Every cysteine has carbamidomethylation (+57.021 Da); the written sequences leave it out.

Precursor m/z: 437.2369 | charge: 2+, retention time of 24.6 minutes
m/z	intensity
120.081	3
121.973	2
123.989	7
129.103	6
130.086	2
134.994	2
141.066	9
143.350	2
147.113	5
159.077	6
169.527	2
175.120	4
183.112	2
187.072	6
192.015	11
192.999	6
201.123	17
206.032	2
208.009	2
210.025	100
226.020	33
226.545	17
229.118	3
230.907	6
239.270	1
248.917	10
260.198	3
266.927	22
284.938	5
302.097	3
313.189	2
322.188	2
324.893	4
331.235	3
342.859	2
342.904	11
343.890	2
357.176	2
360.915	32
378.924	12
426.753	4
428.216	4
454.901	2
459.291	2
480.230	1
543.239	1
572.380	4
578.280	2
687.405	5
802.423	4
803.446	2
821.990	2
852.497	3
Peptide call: ADDIQALK (highly likely)
Modifications: none
Elemental formula: C37H64N10O14
Theoretical neutral mass: 872.4603 Da
Matched intensity: 12%
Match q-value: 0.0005
Order not shown by the fragments: none
Peak identities:
129.103 y1-18
130.086 y1-17
147.113 y1
159.077 a2
187.072 b2
260.198 y2
302.097 b3
331.235 y3
459.291 y4
543.239 b5
572.380 y5
687.405 y6
802.423 y7

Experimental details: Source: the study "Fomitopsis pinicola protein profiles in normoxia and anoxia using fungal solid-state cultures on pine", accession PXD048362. Sampled organism(s): Fomitopsis pinicola. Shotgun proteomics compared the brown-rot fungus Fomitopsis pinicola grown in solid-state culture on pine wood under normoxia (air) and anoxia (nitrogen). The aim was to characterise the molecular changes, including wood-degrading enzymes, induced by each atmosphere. Protein digestion was performed with trypsin. Instrument used: Orbitrap Exploris 480.